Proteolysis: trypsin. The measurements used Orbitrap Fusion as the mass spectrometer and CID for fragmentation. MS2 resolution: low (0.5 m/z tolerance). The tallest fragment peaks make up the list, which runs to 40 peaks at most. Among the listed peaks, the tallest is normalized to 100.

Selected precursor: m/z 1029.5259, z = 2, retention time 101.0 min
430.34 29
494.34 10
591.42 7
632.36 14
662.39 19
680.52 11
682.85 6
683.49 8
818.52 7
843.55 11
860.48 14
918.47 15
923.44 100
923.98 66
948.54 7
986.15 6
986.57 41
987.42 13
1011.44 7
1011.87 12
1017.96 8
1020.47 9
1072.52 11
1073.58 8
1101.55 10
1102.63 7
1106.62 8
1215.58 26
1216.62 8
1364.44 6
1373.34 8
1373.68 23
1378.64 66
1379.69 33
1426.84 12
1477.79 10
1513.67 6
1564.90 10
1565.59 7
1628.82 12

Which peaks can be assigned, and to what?
ion	m/z
y4	430.34
b5	494.34
y6	632.36
b7-H2O	662.39
b7	680.52
b8	843.55
y17^2	923.44
y9	986.57
y9 13C	987.42
prec-H2O^2	1020.47
b10	1072.52
b10 13C	1073.58
y10	1101.55
y10 13C	1102.63
y11	1215.58
y11 13C	1216.62
y12	1378.64
y12 13C	1379.69
b13	1426.84
y13	1477.79
b14	1513.67
y14	1564.90
b15	1628.82

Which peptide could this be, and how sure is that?
LVPLASVYNDPAWSDPSVK, probability 0.99